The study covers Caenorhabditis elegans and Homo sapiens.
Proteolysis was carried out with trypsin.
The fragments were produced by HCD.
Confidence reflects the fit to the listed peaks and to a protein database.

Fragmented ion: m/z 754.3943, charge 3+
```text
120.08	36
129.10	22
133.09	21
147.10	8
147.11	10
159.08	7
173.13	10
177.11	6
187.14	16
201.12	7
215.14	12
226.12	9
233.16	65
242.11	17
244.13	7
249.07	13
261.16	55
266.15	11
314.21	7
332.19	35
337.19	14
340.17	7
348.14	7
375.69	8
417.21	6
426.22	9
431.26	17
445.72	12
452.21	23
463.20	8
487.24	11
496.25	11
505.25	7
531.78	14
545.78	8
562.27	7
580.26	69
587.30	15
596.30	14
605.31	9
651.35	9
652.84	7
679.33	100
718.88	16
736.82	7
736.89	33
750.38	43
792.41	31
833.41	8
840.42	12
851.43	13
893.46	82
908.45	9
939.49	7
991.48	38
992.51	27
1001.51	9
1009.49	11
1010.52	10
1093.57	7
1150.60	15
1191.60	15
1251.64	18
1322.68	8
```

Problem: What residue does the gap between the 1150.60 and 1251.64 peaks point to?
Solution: A difference of 101.04 is observed; it matches threonine (T), residue mass 101.05.

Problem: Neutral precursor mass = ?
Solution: With 1.00728 as the proton mass, (m/z − 1.00728) × 3 = 2260.161 Da.

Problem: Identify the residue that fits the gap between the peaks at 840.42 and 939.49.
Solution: Here the gap is 99.07, a match for valine (V) with its residue mass of 99.07.

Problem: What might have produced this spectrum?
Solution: IFPPAADQVATGTVTIVC[Methylthio]VANK
Assignment confidence: 99%

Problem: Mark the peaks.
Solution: 679.33 (y6), 893.46 (y8), 233.16 (a2), 261.16 (b2), 120.08 (immonium F), 332.19 (y3), 792.41 (y7), 452.21 (int PPAAD), 129.10 (y1-H2O), 1251.64 (y12), 431.26 (y4), 187.14 (int TI-CO), 1150.60 (y11), 337.19 (int PPAA), 249.07 (int VC[Methylthio]), 215.14 (int TI), 840.42 (b8), 266.15 (int PPA), 173.13 (int TV-CO), 147.11 (y1), 463.20 (int TIVC[Methylthio]), 1322.68 (y13), 939.49 (b9), 314.21 (int VTI), 244.13 (y2-NH3), 201.12 (int TV), 348.14 (int VC[Methylthio]V), 1093.57 (y10), 159.08 (int TG), 652.84 (y13-H2O²⁺)

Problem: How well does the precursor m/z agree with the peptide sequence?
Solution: m/z calculated: 754.3938. Resulting error: +0.7 ppm.

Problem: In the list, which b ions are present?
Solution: b2, b8 and b9.

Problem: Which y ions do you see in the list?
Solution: y1, y3, y4, y6, y7, y8, y10, y11, y12 and y13.